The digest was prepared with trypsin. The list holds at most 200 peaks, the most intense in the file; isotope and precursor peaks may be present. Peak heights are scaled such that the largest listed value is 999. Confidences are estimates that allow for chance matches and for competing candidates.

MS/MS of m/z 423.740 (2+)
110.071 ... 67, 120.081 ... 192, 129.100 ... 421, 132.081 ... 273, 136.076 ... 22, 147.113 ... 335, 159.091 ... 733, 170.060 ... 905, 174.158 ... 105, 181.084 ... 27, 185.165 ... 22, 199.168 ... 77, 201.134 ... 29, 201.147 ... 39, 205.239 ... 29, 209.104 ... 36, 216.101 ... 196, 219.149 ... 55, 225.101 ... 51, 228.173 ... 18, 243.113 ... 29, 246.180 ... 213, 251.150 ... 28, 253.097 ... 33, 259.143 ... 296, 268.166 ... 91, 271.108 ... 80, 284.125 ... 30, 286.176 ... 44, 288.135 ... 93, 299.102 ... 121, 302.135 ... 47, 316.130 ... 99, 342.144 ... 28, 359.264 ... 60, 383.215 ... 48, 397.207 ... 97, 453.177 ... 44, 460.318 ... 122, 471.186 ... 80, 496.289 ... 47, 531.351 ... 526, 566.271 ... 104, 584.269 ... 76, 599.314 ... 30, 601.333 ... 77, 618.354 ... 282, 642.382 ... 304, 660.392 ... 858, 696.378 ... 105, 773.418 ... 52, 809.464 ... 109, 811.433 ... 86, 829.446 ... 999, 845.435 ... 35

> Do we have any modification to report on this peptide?
No.

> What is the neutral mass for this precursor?
845.465 Da, calculated as (m/z − 1.00728) × 2.

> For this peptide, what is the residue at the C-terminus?
Lysine (K).

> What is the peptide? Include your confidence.
WEATLVK
Assignment confidence: 0.99

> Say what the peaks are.
y1 at 147.113; y2 at 246.180; y3 at 359.264; y4 at 460.318; y5 at 531.351; y6 at 660.392; b2 at 316.130; y1-H2O at 129.100; y6-H2O at 642.382; a2 at 288.135; int(ATL-H2O) at 268.166; int(EAT-H2O) at 284.125; int(ATL) at 286.176; int(EAT) at 302.135; immonium W at 159.091

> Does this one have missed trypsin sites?
Missed sites: 0.

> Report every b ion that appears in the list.
b2.

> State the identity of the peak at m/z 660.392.
m/z 660.392 is y6: the last 6 residues (EATLVK), charge 1+.

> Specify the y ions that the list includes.
y1, y2, y3, y4, y5 and y6.